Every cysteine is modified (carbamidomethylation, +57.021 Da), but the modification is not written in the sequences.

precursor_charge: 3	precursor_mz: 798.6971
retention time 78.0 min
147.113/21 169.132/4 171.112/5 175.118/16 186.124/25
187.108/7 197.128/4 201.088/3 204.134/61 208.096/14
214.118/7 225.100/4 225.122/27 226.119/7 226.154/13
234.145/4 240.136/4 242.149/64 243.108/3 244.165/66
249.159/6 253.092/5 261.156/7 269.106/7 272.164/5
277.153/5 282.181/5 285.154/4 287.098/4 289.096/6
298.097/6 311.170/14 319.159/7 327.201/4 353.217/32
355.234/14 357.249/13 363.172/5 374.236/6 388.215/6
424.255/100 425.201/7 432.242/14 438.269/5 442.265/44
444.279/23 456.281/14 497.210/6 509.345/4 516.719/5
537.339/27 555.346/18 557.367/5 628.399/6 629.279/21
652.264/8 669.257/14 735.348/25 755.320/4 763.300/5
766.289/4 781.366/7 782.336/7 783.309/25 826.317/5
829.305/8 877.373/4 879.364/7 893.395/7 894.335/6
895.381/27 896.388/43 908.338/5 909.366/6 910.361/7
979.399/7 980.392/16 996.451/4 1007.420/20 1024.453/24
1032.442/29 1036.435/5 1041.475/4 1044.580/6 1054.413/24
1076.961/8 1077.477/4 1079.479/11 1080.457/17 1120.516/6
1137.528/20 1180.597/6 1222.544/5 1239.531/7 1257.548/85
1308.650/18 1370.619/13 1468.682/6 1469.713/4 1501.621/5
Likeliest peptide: LQNGDLDHMIPQHCSSELDGK
How sure: confident
Other contenders: n/a
Chemical formula: C98H156N30O36S2
Theoretical neutral mass: 2393.0740 Da
Precursor mass error: -1.9 ppm
Intensity explained: 38%
Bonds covered: 12 of 20
Protein match: Metal cation symporter ZIP14 (SLC39A14, Q15043)
Protein positions: 277-297
Protein's organism: Homo sapiens
Precursor neutral mass: 2393.069 Da
Peaks accounted for:
- 147.11: y(1)
- 186.12: y(2)-H2O
- 187.11: y(2)-NH3
- 204.13: y(2)
- 225.12: b(2)-NH3
- 242.15: b(2)
- 287.10: NGD internal
- 319.16: y(3)
- 432.24: y(4)
- 516.72: y(9)²⁺
- 629.28: y(11)²⁺
- 735.35: y(7)
- 877.37: y(15)²⁺
- 893.40: b(8)
- 895.38: y(8)
- 996.45: a(9)
- 1007.42: b(9)-NH3
- 1024.45: b(9)
- 1032.44: y(9)
- 1076.96: y(19)²⁺
- 1120.52: b(10)-NH3
- 1137.53: b(10)
- 1239.53: y(11)-H2O
- 1257.55: y(11)
- 1370.62: y(12)

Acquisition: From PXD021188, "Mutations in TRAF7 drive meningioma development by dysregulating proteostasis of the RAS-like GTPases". In terms of species, the sample is from Homo sapiens. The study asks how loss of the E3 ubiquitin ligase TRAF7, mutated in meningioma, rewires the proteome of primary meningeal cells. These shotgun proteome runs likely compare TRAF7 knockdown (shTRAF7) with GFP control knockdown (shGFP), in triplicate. Experimental condition: material: primary meningeal cells; extract: tryptic digest, total proteome. Proteolysis was carried out with trypsin. Recorded on Q Exactive HF.